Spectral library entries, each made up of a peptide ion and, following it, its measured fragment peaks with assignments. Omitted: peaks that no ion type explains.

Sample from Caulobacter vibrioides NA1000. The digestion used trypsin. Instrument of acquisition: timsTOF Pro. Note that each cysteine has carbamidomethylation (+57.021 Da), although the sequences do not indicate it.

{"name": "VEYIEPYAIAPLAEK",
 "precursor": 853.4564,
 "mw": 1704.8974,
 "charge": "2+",
 "mass_to_charge": [201.1213, 229.1169, 388.1872, 392.1801, 406.1957, 477.2729, 505.2661, 516.2786, 535.2403, 557.3284, 601.3264, 606.3140, 628.3657, 634.3049, 730.8948, 731.3616, 741.4465, 812.4769, 844.4512, 975.5554, 1072.6018, 1078.5377, 1183.6262, 1201.6449, 1314.7363, 1477.7954, 1705.9098],
 "height": [4, 11, 3, 50, 17, 12, 35, 2, 11, 21, 7, 9, 30, 32, 2, 3, 15, 6, 4, 5, 100, 5, 3, 23, 5, 10, 10],
 "assignment": ["a2", "b2", "internal-EYI-H2O", "b3", "internal-EYI", "a4", "b4", "internal-PYAIA", "internal-EYIE", "y5", "y11++", "a5", "y6", "b5", "y13-NH3++", "b6", "y7", "y8", "precursor-H2O++", "y9", "y10", "b9", "y11-H2O", "y11", "y12", "y13", "precursor"]}
Est. probability: 99%

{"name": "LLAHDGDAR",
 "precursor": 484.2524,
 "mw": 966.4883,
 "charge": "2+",
 "mass_to_charge": [246.1537, 418.2052, 425.1390, 435.2655, 516.2062, 533.2307, 670.2887, 722.3431, 724.2958, 741.3264, 793.3807, 854.4092, 967.4922],
 "height": [50, 19, 8, 4, 3, 39, 72, 22, 9, 100, 3, 23, 35],
 "assignment": ["y2", "y4", "internal-HDGD", "b4", "y5-NH3", "y5", "y6", "b7", "y7-NH3", "y7", "b8", "y8", "precursor"]}
Est. probability: 99%

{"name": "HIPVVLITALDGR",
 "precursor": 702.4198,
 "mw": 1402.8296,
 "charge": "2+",
 "mass_to_charge": [223.1534, 251.1459, 296.1956, 460.2489, 577.8480, 632.3374, 745.4240, 858.5012, 1153.6965, 1266.7708],
 "height": [48, 19, 10, 2, 4, 6, 8, 4, 100, 2],
 "assignment": ["a2", "b2", "internal-PVV", "y4", "b11-H2O++", "y6", "y7", "y8", "y11", "y12"]}
Est. probability: 99%

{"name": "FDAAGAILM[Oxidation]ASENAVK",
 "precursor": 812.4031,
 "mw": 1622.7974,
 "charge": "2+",
 "mass_to_charge": [242.1479, 334.1382, 387.1695, 402.1604, 405.1756, 431.2600, 462.1908, 533.2347, 646.3202, 647.3347, 718.3669, 729.8737, 738.8728, 865.4139, 978.4875, 1091.5702, 1219.6307],
 "height": [8, 100, 8, 17, 8, 34, 9, 31, 8, 23, 15, 9, 11, 55, 67, 13, 28],
 "assignment": ["internal-GAI", "b3", "b4-H2O", "internal-ASEN", "b4", "y4", "b5", "b6", "b7", "y6", "y7", "y15-H2O++", "y15++", "y8", "y9", "y10", "y12"]}
Est. probability: 99%

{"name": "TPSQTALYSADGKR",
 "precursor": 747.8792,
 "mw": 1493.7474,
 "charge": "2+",
 "mass_to_charge": [199.1095, 303.2139, 360.2342, 386.2002, 414.1962, 475.2646, 515.2507, 546.2936, 568.2771, 596.3093, 633.3278, 639.8276, 648.8346, 681.3488, 688.3497, 796.3977, 834.4320, 862.4266, 909.4795, 962.5042, 980.5130, 1081.5636, 1118.5105, 1296.6631, 1393.7128, 1494.7565],
 "height": [2, 1, 7, 3, 4, 3, 4, 2, 3, 9, 10, 2, 5, 2, 1, 12, 1, 1, 7, 1, 4, 9, 1, 2, 16, 100],
 "assignment": ["b2", "y2", "y3", "a4", "b4", "y4", "b5", "y5", "b6-H2O", "y11-H2O++", "y6", "y12-H2O++", "y12++", "b7-H2O", "y13-H2O++", "y7", "a8", "b8", "y8", "y9-H2O", "y9", "y10", "b11-NH3", "y12", "y13", "precursor"]}
Est. probability: 99%